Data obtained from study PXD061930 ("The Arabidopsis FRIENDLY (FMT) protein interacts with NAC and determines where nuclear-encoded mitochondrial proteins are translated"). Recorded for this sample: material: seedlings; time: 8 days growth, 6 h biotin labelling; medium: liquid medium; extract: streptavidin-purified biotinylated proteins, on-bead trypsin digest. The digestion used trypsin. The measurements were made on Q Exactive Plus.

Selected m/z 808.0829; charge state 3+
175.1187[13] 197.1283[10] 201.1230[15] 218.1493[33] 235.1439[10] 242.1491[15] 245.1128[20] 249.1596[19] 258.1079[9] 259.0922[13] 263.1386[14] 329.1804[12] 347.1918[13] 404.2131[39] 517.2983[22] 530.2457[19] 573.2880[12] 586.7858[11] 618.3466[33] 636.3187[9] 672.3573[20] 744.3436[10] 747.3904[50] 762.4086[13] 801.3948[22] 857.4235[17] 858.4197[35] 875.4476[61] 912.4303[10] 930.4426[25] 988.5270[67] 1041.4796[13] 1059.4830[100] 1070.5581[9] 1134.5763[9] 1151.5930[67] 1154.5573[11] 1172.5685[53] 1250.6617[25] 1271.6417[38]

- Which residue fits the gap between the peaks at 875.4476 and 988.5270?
  The gap comes to 113.0794. The residue that fits is leucine or isoleucine (L/I), residue mass 113.0841.

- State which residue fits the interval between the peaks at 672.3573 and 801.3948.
  Gap of 129.0375 observed, consistent with residue mass 129.0426 for glutamate (E).

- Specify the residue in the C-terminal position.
  Lysine (K).

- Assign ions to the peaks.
  218.1493 y2; 347.1918 y3; 404.2131 y4; 517.2983 y5; 618.3466 y6; 747.3904 y7; 875.4476 y8; 988.5270 y9; 1151.5930 y10; 1250.6617 y11; 573.2880 b5; 672.3573 b6; 801.3948 b7; 930.4426 b8; 1059.4830 b9; 530.2457 b9^2; 1172.5685 b10; 586.7858 b10^2; 1271.6417 b11; 636.3187 b11^2; 201.1230 y2-NH3; 329.1804 y3-H2O; 858.4197 y8-NH3; 1134.5763 y10-NH3; 912.4303 b8-H2O; 1041.4796 b9-H2O; 1154.5573 b10-H2O; 235.1439 internal VY-CO; 242.1491 internal LQ; 258.1079 internal QE; 259.0922 internal EE; 263.1386 internal VY

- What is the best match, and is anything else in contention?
  DSLKEVEEEIVYLQETLGEAK
P(correct): 99%